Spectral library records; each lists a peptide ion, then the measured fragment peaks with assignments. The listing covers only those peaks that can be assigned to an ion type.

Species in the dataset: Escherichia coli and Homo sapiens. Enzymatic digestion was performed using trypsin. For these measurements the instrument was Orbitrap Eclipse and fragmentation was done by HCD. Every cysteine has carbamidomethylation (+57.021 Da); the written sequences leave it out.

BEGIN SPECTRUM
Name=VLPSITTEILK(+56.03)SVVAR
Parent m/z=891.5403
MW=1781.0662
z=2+
Mass, rel_int, Annotation
175.119, 5008, y1
185.165, 5078, a2
213.160, 3098, b2
513.315, 6468, y5-H2O
531.325, 3878, y5
715.446, 4043, y6
785.465, 3661, y14²⁺
785.966, 4846, y14²⁺ 13C
828.530, 5615, y7
941.614, 5020, y8
1070.657, 4205, y9
1171.703, 6306, y10
1272.752, 9999, y11
END SPECTRUM
Match confidence: good, 90%